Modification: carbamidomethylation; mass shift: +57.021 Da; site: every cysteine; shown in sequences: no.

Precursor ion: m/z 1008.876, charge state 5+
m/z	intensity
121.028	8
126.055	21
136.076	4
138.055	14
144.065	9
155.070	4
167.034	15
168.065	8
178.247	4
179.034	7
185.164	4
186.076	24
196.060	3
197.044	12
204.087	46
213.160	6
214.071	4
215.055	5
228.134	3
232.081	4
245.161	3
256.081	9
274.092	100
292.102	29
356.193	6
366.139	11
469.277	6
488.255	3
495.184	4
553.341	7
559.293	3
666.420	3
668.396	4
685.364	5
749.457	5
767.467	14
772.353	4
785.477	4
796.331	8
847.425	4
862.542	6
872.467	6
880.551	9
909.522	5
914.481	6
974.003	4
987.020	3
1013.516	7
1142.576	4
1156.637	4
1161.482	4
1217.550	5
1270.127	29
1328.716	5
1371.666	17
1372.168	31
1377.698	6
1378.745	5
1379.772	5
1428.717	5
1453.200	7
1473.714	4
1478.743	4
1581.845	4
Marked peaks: none
Rank 1: none found

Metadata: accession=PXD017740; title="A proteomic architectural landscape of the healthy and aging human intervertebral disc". The sample derives from Homo sapiens. Sample conditions: material: intervertebral disc; extract: 4M guanidine hydrochloride extract, tryptic peptides; fraction: high pH reversed-phase fraction 2. Digested with trypsin. The mass spectrometer used was Orbitrap Fusion Lumos, with HCD as the fragmentation method.